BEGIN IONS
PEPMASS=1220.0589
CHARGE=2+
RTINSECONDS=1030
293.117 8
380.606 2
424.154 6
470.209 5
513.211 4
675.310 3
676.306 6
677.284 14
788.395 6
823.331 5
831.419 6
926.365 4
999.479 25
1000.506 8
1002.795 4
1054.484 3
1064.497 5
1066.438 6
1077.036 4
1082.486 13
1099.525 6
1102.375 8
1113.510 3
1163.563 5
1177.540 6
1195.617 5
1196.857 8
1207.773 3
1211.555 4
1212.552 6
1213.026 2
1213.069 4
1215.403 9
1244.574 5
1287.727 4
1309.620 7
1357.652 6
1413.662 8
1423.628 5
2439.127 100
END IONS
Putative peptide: DQQSAFYEILNMPNLNEEQR, fairly confident, 90%
Modifications: none
Elemental formula: C104H159N29O37S
Bond coverage: 7 of 19
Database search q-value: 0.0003
Protein: Immunoglobulin G-binding protein A (spa, P38507)
Location: 103-122
Observed mass: 2438.103 Da
Residues whose order the peaks leave open: D1-F6, Y7-I9, P13-N14, N16-R20
Annotated peaks:
  675.31 y5
  788.40 y6
  999.48 y8
  1244.57 y10
  1357.65 y11
  677.28 b6
  1082.49 b9
  1309.62 b11
  1113.51 y9-NH3
  823.33 b7-NH3
  1177.54 b10-H2O
  1423.63 b12-NH3
  1054.48 a9
  1211.56 parent-NH3(2+)
  2439.13 parent

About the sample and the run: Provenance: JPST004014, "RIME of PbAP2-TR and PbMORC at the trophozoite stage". The sample under study is from Plasmodium berghei. The sample: material: parasites from infected mouse whole blood; time: 12 h post infection (trophozoite stage); extract: anti-GFP chromatin immunoprecipitation (RIME). The proteins underwent trypsin digestion.